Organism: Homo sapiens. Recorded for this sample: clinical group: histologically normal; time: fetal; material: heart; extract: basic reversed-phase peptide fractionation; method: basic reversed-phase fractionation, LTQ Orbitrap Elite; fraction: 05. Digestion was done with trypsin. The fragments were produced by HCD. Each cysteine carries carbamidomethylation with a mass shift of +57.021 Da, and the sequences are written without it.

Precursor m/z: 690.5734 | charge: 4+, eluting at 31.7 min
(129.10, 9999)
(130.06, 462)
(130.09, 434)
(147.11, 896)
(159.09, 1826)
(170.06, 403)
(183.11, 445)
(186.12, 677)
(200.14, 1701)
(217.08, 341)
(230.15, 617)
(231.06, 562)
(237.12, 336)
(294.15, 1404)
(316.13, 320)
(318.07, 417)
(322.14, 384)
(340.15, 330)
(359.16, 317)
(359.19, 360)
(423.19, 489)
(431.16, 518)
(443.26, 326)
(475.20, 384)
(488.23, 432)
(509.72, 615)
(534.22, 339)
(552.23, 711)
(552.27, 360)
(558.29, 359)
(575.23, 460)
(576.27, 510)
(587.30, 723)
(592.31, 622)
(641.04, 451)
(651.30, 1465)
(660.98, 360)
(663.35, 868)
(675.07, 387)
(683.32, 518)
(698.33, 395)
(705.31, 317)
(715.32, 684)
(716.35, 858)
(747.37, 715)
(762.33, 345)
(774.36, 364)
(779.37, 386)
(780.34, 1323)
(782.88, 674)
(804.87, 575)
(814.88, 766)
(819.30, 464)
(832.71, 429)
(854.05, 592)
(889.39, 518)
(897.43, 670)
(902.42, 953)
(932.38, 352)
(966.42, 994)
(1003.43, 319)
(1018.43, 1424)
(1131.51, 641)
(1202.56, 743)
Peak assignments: 129.10 [y1-H2O]; 159.09 [immonium W]; 200.14 [b2]; 651.30 [y5]; 1018.43 [b9]; 294.15 [y2]; 780.34 [y6]; 966.42 [y7]; 902.42 [y7-CH4SO]; 147.11 [y1]; 716.35 [y6-CH4SO]; 814.88 [y13 2+]; 1202.56 [b11]; 587.30 [y5-CH4SO]; 747.37 [y12-CH4SO 2+]; 552.23 [y4]; 715.32 [y11 2+]; 186.12 [internal GK]; 782.88 [y13-CH4SO 2+]; 897.43 [b16 2+]; 1131.51 [b10]; 230.15 [y2-CH4SO]; 509.72 [b9 2+]; 854.05 [y21 3+]; 804.87 [b14 2+]; 231.06 [internal DD]; 889.39 [b8]; 683.32 [y11-CH4SO 2+]; 576.27 [y9 2+]; 423.19 [y3]; 183.11 [b2-NH3]; 130.09 [y1-NH3]; 488.23 [y4-CH4SO]; 779.37 [y12 2+]; 475.20 [y7-NH3 2+]; 774.36 [b7]; 359.19 [y3-CH4SO]; 558.29 [b5]; 762.33 [y6-H2O]; 217.08 [internal DT]; 534.22 [y4-H2O]; 340.15 [b9 3+]; 443.26 [b4]; 316.13 [internal WE]; 359.16 [internal KDD]
Top candidate: AKKDDTDDEIAKYDGKWEVEEM(+15.99)K
Chance of being right: 99%
Alternatives: none close
Modifications: oxidation on M22 | Molecular formula: C118H183N29O45S | Cleavages seen: 17 of 22 | Source protein: Calnexin (CANX, P27824) | Residues: 88-110 | Organism: Homo sapiens | Neutral mass: 2758.264 Da | Residues the ladder does not order: A1-K2, K3-D4, T6-D7, Y13-D14, G15-K16